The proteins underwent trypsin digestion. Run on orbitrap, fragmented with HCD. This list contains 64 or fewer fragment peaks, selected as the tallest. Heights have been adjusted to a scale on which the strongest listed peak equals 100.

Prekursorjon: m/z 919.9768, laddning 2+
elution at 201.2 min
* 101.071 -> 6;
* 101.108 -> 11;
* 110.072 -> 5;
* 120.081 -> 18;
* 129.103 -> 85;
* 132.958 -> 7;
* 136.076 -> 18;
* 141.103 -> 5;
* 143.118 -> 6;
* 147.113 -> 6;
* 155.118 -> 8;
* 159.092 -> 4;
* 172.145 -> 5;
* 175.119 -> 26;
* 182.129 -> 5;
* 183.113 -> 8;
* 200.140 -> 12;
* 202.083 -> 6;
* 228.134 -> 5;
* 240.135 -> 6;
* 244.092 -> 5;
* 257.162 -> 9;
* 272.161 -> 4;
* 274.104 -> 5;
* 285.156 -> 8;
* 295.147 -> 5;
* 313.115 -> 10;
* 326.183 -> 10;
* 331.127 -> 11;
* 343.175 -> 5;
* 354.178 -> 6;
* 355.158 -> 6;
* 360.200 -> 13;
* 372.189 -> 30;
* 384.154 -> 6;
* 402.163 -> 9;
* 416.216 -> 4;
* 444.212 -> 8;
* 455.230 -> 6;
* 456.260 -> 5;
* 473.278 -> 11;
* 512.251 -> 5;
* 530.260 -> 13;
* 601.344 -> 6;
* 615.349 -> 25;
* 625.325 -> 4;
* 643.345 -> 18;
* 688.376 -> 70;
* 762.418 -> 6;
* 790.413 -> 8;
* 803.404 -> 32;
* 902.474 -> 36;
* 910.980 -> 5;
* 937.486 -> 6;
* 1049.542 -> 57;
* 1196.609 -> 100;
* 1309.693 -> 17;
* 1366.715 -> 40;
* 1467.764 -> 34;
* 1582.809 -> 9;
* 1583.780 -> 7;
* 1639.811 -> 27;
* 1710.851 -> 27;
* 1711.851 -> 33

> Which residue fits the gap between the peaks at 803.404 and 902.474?
It works out to 99.070, which fits valine (V) (residue mass 99.068).

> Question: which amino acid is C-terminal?
R, arginine.

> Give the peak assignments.
101.071 = immonium Q | 101.108 = a(1) | 120.081 = immonium F | 172.145 = a(2) | 175.119 = y(1) | 182.129 = b(2)-H2O | 183.113 = b(2)-NH3 | 200.140 = b(2) | 240.135 = b(3)-NH3 | 244.092 = int(AGD) | 257.162 = b(3) | 272.161 = int(TGI) | 274.104 = int(GDT) | 295.147 = int(FF) | 313.115 = int(DSQ-H2O) | 331.127 = int(DSQ) | 343.175 = y(3)-NH3 | 354.178 = b(4)-H2O | 360.200 = y(3) | 372.189 = b(4) | 444.212 = int(DSQL) | 455.230 = b(5)-H2O | 456.260 = y(4)-NH3 | 512.251 = b(6)-H2O | 530.260 = b(6) | 601.344 = y(5) | 615.349 = a(7) | 643.345 = b(7) | 688.376 = y(6) | 762.418 = a(8) | 790.413 = b(8) | 803.404 = y(7) | 902.474 = y(8) | 910.980 = precursor-H2O++ | 937.486 = b(9) | 1049.542 = y(9) | 1196.609 = y(10) | 1309.693 = y(11) | 1366.715 = y(12) | 1467.764 = y(13) | 1639.811 = y(15) | 1710.851 = y(16) | 1711.851 = y(16) 13C

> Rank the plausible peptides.
KAGDTGIFFVDSQLGQR
Conf.: 99%
Also possible: n/a

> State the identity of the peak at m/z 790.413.
What appears at m/z 790.413 is b(8), namely the first 8 residues (KAGDTGIF), charge 1+.